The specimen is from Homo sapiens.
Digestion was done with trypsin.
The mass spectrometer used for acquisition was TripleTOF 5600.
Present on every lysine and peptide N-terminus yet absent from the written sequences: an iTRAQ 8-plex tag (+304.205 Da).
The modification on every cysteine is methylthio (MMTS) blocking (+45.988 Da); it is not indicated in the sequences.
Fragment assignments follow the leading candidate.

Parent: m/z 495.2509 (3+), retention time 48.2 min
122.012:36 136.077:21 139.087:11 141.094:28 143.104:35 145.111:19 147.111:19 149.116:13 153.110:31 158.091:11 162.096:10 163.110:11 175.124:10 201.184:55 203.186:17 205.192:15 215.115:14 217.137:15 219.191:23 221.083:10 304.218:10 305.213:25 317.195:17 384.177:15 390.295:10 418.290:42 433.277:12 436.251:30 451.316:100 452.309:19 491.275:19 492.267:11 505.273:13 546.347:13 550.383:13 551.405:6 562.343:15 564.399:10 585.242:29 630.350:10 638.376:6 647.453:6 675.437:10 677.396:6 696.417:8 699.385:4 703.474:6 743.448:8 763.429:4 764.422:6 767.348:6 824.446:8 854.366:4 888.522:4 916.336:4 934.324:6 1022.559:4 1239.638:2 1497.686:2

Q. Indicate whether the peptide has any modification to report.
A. No, none.

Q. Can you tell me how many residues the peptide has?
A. 7 residues long.

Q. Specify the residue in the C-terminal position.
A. Lysine, symbol K.

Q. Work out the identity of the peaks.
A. 451.316 y1+ | 550.383 y2+ | 699.385 y3+ | 436.251 b1+ | 585.242 b2+ | 767.348 b4-H2O+ | 305.213 cleaved tag

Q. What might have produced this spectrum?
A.
1. MCLSCVK	98%

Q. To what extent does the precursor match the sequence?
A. The error is -2.8 ppm, given a calculated m/z of 495.2523.